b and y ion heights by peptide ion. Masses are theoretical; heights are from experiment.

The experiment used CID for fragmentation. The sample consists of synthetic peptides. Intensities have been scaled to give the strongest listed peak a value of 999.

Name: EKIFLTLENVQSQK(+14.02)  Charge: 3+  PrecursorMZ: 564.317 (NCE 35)
161.128 (20) <y1>
186.118 (20) <b3^2+>
188.613 (20) <y3^2+>
252.642 (60) <y4^2+>
258.145 (20) <b2>
259.652 (10) <b4^2+>
289.187 (60) <y2>
302.177 (90) <y5^2+>
316.194 (20) <b5^2+>
359.198 (160) <y6^2+>
366.718 (30) <b6^2+>
371.229 (50) <b3>
376.219 (430) <y3>
423.260 (200) <b7^2+>
423.719 (70) <y7^2+>
480.261 (250) <y8^2+>
487.781 (260) <b8^2+>
504.278 (999) <y4>
518.297 (100) <b4>
530.785 (420) <y9^2+>
544.803 (320) <b9^2+>
587.327 (150) <y10^2+>
594.337 (440) <b10^2+>
603.346 (340) <y5>
631.381 (120) <b5>
658.366 (110) <b11^2+>
660.862 (90) <y11^2+>
701.882 (90) <b12^2+>
717.389 (539) <y6>
732.429 (130) <b6>
765.912 (100) <b13^2+>
781.451 (150) <y13^2+>
845.513 (90) <b7>
846.432 (270) <y7>
959.516 (30) <y8>
974.556 (70) <b8>
1060.563 (20) <y9>
1088.599 (50) <b9>
1187.667 (30) <b10>

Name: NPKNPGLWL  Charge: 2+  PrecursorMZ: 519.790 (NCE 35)
212.103 (20) <b2>
318.181 (380) <y2>
340.198 (40) <b3>
361.203 (20) <b7^2+>
431.265 (70) <y3>
454.241 (999) <b4>
462.769 (450) <y8^2+>
488.287 (30) <y4>
585.340 (150) <y5>
608.315 (30) <b6>
699.382 (50) <y6>
721.399 (659) <b7>
827.477 (100) <y7>
907.478 (40) <b8>

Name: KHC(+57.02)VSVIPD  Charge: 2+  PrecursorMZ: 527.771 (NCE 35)
231.098 (669) <y2>
266.161 (10) <b2>
344.182 (60) <y3>
412.726 (40) <b7^2+>
461.252 (50) <b8^2+>
612.292 (10) <b5>
711.361 (70) <b6>
789.381 (20) <y7>
824.445 (999) <b7>

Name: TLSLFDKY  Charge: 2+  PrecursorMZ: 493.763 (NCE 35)
182.081 (70) <y1>
215.139 (290) <b2>
302.171 (50) <b3>
310.176 (30) <y2>
386.697 (30) <y6^2+>
403.226 (20) <b7^2+>
415.255 (30) <b4>
425.203 (70) <y3>
562.324 (20) <b5>
572.271 (210) <y4>
677.350 (30) <b6>
685.356 (90) <y5>
772.388 (999) <y6>
805.445 (140) <b7>

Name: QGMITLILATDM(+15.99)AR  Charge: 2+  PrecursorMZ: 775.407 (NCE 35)
246.156 (22) <y2>
317.128 (87) <b3>
393.191 (98) <y3>
397.197 (22) <y7^2+>
430.212 (87) <b4>
508.218 (315) <y4>
510.281 (130) <y9^2+>
531.260 (76) <b5>
560.805 (33) <y10^2+>
609.266 (858) <y5>
617.347 (65) <y11^2+>
644.344 (271) <b6>
680.303 (999) <y6>
682.867 (76) <y12^2+>
711.378 (76) <y13^2+>
757.428 (836) <b7>
793.387 (934) <y7>
870.512 (271) <b8>
906.471 (630) <y8>
941.549 (315) <b9>
1019.555 (293) <y9>
1042.597 (163) <b10>
1120.603 (423) <y10>
1157.623 (54) <b11>
1233.687 (163) <y11>
1304.659 (33) <b12>
1364.728 (22) <y12>
1375.696 (43) <b13>
1421.749 (11) <y13>

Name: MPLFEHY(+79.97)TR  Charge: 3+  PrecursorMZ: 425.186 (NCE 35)
466.687 (20) <y6^2+>
523.229 (120) <y7^2+>
571.755 (999) <y8^2+>